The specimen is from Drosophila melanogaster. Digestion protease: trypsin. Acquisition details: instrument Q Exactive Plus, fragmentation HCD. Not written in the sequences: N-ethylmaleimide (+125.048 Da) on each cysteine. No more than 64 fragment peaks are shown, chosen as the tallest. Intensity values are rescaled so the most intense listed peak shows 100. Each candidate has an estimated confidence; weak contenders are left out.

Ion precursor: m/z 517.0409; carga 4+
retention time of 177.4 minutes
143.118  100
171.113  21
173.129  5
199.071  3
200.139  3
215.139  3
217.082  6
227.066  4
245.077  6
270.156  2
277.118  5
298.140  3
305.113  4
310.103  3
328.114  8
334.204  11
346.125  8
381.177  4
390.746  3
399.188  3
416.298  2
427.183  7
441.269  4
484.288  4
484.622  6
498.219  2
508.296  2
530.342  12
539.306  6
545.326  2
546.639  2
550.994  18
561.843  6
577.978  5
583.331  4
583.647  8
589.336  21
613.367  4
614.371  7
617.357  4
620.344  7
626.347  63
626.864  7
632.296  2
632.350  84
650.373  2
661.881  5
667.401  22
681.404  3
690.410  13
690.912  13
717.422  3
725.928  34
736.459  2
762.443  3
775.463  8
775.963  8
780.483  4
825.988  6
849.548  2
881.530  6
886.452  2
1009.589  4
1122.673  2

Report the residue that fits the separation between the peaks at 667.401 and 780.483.
Gap: 113.082 | Match: leucine or isoleucine (L/I) | Residue mass: 113.084

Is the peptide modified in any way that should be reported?
No modifications to list.

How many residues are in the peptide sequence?
Residues: 18.

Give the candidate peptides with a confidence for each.
GLEDTVAKELQTLHNLRK
Confidence: very strong, 99%

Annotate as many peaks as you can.
143.118 a2; 632.350 y16³⁺; 725.928 y12²⁺; 667.401 y5; 589.336 y15³⁺; 171.113 b2; 550.994 y14³⁺; 690.912 y11²⁺+i; 690.410 y11²⁺; 530.342 y4; 334.204 y5²⁺; 775.963 y13²⁺+i; 328.114 int. EDT-H2O; 775.463 y13²⁺; 346.125 int. EDT; 825.988 y14²⁺; 245.077 int. ED; 881.530 y7; 561.843 y9²⁺; 484.622 y12³⁺+i; 217.082 int. DT; 617.357 y10-H2O²⁺; 780.483 y6; 227.066 int. ED-H2O; 441.269 y7²⁺; 484.288 y12³⁺; 1009.589 y8; 215.139 int. TL; 200.139 y3-NH3²⁺; 199.071 int. DT-H2O; 717.422 y12-NH3²⁺; 390.746 y6²⁺; 681.404 y11-H2O²⁺; 416.298 y3; 650.373 y5-NH3; 498.219 b5-H2O; 1122.673 y9